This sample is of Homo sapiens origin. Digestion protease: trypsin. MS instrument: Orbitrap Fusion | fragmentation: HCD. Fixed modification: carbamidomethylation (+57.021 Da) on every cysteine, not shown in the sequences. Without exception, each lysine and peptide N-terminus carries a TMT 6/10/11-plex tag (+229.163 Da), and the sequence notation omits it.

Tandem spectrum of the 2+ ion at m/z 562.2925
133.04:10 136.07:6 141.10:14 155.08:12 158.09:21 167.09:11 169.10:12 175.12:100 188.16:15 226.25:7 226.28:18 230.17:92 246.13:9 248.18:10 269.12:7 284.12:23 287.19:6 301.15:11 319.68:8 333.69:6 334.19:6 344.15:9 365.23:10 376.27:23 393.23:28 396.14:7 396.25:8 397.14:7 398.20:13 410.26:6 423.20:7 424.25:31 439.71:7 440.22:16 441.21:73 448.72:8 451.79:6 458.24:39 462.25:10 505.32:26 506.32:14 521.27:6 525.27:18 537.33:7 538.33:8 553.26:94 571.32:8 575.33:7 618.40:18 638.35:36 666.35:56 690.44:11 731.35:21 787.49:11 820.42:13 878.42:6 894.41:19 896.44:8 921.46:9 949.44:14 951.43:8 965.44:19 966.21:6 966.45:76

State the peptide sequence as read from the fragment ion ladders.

The 2+ precursor at m/z 562.2925 corresponds to a neutral mass of 1122.570 Da.

We read the y series from the C-terminus, starting from water plus a proton (19.018):
y1 175.12: +156.10 = R
y 458.24: +283.12 = maybe P + W; order not shown
y 571.32: +113.08 = L/I
y 731.35: +160.03 = C(+57.02)
Interval from the last y ion to the full peptide (MH+): 392.23 = Y with the terminal +229.16

The b-ion series, read from the N-terminus, with a start of 1.007 (one proton):
b1 393.23: +392.22 = Y with the terminal +229.16
b2 553.26: +160.03 = C(+57.02)
b3 666.35: +113.09 = L/I
b5 820.42: +154.07 = maybe G + P; order not shown
From: last b ion; to: whole peptide (MH+ - H2O); difference: 285.15 = maybe E + R, or V + W; order not shown

The complement of y 175.12 lies 129.05 from b 820.42: E

Together the steps give YCL<gap 154.07>ER, with each open stretch written as its mass. L = Leu or Ile.

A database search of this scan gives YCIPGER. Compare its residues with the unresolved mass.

The gap of 154.07 is PG, calculated 154.074.
The peptide's calculated mass is 1122.569 Da.

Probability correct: 0.98
Fragment ions: 133.04: immonium C(cam); 136.07: immonium Y; 155.08: int PG; 158.09: y1-NH3; 175.12: y1; 230.17: tag ion; 284.12: int PGE; 344.15: y3-NH3; 365.23: a1; 393.23: b1; 441.21: y4-NH3; 458.24: y4; 525.27: a2; 553.26: b2; 571.32: y5; 638.35: a3; 666.35: b3; 731.35: y6; 820.42: b5